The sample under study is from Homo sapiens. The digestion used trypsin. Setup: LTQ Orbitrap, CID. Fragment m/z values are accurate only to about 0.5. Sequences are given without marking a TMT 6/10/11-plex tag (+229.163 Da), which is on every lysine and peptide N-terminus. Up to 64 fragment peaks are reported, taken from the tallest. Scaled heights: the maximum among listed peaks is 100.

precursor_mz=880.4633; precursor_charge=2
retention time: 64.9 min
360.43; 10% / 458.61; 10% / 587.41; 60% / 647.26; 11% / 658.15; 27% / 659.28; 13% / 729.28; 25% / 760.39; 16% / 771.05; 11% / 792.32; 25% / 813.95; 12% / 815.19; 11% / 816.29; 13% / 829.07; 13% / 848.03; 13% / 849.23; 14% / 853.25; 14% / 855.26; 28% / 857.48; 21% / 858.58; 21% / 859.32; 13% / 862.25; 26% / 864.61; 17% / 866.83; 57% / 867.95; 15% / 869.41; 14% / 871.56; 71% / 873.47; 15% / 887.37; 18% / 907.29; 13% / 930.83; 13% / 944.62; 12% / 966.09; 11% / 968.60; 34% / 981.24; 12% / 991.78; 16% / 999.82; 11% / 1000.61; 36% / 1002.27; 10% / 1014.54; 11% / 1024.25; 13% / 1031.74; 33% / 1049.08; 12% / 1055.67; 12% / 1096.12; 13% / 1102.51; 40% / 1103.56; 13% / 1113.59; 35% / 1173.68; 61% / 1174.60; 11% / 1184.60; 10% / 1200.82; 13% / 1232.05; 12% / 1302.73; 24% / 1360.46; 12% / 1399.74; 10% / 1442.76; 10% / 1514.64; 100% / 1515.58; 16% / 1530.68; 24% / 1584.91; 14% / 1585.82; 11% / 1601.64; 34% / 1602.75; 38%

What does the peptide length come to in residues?
Residues: 15.

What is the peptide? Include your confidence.
PMEAASAILSQADAR 99%

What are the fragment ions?
b3 or y12++ 587.41
y6 647.26
b4 658.15
b4 isotope 659.28
b5 729.28
y7 760.39
b6 816.29
b7-H2O 869.41
precursor-H2O++ 871.56
y8 873.47
b7 887.37
y9 944.62
b8 1000.61
y10-NH3 1014.54
y10 1031.74
y11 1102.51
y11 isotope 1103.56
b9 1113.59
y12 1173.68
y12 isotope 1174.60
b10 1200.82
y13 1302.73
b12 1399.74
b13 1514.64
b13 isotope 1515.58

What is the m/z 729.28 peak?
The ion observed at m/z 729.28 is b5. It represents the first 5 residues (PMEAA), charge 1+.

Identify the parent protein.
Guanine nucleotide-binding protein-like 3 (GNL3, Q9BVP2), residues 333 to 347.